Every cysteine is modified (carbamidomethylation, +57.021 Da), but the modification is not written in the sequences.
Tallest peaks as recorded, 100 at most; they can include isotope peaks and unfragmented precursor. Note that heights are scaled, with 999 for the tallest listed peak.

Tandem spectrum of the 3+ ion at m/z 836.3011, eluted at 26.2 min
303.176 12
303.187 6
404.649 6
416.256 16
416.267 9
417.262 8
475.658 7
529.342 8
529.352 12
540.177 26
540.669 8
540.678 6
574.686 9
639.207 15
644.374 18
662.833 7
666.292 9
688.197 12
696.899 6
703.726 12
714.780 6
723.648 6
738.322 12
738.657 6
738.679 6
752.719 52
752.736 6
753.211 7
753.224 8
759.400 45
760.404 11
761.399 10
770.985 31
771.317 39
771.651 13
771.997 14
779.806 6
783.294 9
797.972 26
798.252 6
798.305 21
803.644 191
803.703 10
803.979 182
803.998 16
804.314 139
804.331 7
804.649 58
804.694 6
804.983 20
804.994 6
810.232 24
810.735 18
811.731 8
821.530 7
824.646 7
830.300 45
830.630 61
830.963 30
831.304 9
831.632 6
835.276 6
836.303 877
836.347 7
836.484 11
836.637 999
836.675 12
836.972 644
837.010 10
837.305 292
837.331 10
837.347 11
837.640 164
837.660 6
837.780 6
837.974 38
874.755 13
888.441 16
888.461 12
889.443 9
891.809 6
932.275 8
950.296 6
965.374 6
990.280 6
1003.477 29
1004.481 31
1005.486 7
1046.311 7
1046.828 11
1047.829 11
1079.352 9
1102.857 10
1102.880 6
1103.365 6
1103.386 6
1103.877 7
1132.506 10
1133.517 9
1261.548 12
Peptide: RKTS[Phospho]S[Phospho]DDES[Phospho]EEDEDDLLQR
Match probability: 75%
Other candidates: RKT[Phospho]SS[Phospho]DDES[Phospho]EEDEDDLLQR (prob. 10%); RKT[Phospho]S[Phospho]SDDES[Phospho]EEDEDDLLQR (prob. 10%)
Species: Homo sapiens; Measured neutral mass: 2505.881 Da
Explained peaks for the first candidate: {"303.176": "y2", "416.267": "y3", "529.342": "y4", "644.374": "y5", "759.400": "y6", "888.441": "y7", "1003.477": "y8", "1132.506": "y9", "1261.548": "y10", "714.780": "y11(2+)", "950.296": "b7", "475.658": "b7(2+)", "1079.352": "b8", "540.177": "b8(2+)", "688.197": "b10(2+)", "752.719": "b11(2+)", "810.232": "b12(2+)", "874.755": "b13(2+)", "932.275": "b14(2+)", "1046.311": "b16(2+)", "1102.857": "b17(2+)", "574.686": "b9-H3PO4(2+)", "639.207": "b10-H3PO4(2+)", "703.726": "b11-H3PO4(2+)", "803.644": "parent-H3PO4(3+)", "830.300": "parent-H2O(3+)", "836.303": "parent(3+)", "540.678": "b8(2+) 13C", "753.224": "b11(2+) 13C", "760.404": "y6 13C", "803.979": "parent-H3PO4(3+) 13C", "804.314": "parent-H3PO4(3+) 13C2", "804.649": "parent-H3PO4(3+) 13C3", "810.735": "b12(2+) 13C", "830.630": "parent-H2O(3+) 13C", "830.963": "parent-H2O(3+) 13C2", "831.304": "parent-H2O(3+) 13C3", "836.637": "parent(3+) 13C", "836.972": "parent(3+) 13C2", "837.305": "parent(3+) 13C3", "889.443": "y7 13C", "1004.481": "y8 13C", "1005.486": "y8 13C2", "1103.365": "b17(2+) 13C", "1103.877": "b17(2+) 13C2", "1133.517": "y9 13C"}

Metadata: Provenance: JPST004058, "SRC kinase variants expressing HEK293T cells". Sample source (organism): Homo sapiens. The sample: strain: HEK293T; material: cell lysate; extract: TiO2 phosphopeptide enrichment; genotype: GFP only (control). For digestion, trypsin was used.